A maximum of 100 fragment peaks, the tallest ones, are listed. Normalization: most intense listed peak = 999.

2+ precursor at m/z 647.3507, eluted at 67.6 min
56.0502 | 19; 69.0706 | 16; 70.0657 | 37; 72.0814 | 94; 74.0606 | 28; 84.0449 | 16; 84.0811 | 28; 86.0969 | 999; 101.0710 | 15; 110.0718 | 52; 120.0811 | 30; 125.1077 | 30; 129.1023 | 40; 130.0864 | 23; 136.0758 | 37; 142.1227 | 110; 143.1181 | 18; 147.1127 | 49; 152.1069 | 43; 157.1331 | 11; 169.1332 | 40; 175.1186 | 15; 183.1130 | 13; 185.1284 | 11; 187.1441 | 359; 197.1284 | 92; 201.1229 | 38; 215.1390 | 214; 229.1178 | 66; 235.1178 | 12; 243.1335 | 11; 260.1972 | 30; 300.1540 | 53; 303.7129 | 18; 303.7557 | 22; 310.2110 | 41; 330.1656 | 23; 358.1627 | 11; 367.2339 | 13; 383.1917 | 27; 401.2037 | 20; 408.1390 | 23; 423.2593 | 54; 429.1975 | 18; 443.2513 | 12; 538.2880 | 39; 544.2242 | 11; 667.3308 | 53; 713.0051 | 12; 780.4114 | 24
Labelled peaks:
mz,ion
147.1127,y_1 +K
260.1972,y_2 +L
423.2593,y_3 +Y
538.2880,y_4 +D
667.3308,y_5 +E
780.4114,y_6 +I
215.1390,b_2 +LT
443.2513,b_4 +ID
129.1023,y_1-H2O
130.0864,y_1-NH3
197.1284,b_2-H2O
310.2110,b_3-H2O
187.1441,a_2
157.1331,internal AI-CO
185.1284,internal AI
201.1229,internal ID-CO
229.1178,internal ID
243.1335,internal IE
300.1540,internal IDA
330.1656,internal TID
358.1627,internal IED
401.2037,internal TIDA
408.1390,internal EDY
429.1975,internal DAIE
74.0606,imm T
84.0449,imm E-H2O
84.0811,imm K-NH3
86.0969,imm L/I
136.0758,imm Y
Peptide matches:
* LTIDAIEDYLK, probability 0.99
Chemical formula: C59H96N12O20
Calculated mass: 1292.6864 Da
Mass error: +0.4 ppm
Bond coverage: 8 of 10
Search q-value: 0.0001
Stretches of unproven order: L1-T2, I3-D4

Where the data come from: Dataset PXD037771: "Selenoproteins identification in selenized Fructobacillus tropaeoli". The biological material was derived from Fructobacillus tropaeoli. The sample: strain: CRL 2034; material: cell-free extract; medium: MRSf; time: 24 h growth; extract: size-exclusion chromatography selenium peak fraction, trypsin digest. The peptides result from digestion with trypsin. Peptides were fragmented with HCD and the spectra were recorded on Q Exactive HF.